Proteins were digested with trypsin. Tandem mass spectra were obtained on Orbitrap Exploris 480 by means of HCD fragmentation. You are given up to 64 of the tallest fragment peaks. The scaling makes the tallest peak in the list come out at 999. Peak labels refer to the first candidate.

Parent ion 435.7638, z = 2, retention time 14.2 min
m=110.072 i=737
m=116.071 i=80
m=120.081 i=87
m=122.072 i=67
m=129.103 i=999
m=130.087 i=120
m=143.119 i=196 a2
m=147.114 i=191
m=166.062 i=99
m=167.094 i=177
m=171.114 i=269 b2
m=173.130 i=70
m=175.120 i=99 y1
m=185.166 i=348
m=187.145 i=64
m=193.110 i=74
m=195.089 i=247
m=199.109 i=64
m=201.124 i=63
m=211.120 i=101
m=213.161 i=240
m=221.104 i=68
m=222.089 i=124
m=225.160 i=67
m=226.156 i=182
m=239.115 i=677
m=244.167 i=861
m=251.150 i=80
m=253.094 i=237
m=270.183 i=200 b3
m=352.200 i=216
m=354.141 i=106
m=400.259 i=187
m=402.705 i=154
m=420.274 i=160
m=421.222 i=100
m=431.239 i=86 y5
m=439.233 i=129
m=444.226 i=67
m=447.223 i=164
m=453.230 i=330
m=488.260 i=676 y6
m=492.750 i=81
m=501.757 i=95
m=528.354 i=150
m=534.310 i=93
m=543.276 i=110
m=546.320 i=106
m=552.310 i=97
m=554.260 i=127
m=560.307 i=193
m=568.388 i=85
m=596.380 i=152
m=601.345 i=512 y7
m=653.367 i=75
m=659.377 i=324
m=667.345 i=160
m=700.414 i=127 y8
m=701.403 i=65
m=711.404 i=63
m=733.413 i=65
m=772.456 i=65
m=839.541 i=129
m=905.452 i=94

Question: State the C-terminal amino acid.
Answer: R, that is, arginine.

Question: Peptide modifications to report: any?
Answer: The answer is no.

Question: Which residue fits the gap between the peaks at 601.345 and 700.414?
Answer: gap=99.069; residue=valine (V); residue mass=99.068

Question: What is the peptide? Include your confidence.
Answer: GLVLGAGGAR
Est. probability: 0.99
Runners-up: none close
Probable second peptide in the scan: THLSLTHDPTLKGVPK, charge 4, m/z 436.75; its peaks: y1 147.114 | b2 239.115 | y2 244.167 | b3 352.200 | y4 400.259 | b4 439.233 | y5 528.354 | b6 653.367 | y8 839.541 | b8 905.452